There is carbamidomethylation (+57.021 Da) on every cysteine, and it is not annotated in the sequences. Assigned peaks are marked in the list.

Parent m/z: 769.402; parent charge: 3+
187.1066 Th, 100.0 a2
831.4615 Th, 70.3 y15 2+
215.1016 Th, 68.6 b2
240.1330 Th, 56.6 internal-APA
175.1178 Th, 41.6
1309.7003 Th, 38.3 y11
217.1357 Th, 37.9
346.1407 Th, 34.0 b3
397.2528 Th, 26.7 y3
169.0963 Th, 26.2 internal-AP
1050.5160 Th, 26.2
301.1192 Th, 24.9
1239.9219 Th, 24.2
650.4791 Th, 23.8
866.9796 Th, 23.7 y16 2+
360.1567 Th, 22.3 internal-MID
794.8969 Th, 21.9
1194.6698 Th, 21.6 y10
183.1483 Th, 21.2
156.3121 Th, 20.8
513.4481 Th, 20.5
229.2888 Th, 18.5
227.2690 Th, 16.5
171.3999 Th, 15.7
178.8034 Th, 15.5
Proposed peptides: {"DVMIDAPAAIDDAQLKELHIK": "90%"}
Formula: C101H168N26O33S; Bond coverage: 7 of 20; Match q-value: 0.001; Precursor neutral mass: 2305.184 Da; Stretches of unproven order: D1-V2, I4-D5, P7-I10, D12-L18, H19-K21

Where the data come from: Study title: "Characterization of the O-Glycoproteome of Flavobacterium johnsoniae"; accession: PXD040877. The sample was prepared from Flavobacterium johnsoniae UW101. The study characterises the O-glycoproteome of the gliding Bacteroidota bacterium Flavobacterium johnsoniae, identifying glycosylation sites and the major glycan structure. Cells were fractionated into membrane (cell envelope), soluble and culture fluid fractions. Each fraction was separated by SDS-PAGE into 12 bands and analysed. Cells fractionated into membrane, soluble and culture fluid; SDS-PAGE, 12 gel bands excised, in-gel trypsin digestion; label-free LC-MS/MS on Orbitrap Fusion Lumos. Sample details: strain: UW101; material: soluble fraction; extract: SDS-PAGE gel bands, trypsin digest. Protein digestion was performed with trypsin. For these measurements the instrument was Orbitrap Fusion Lumos.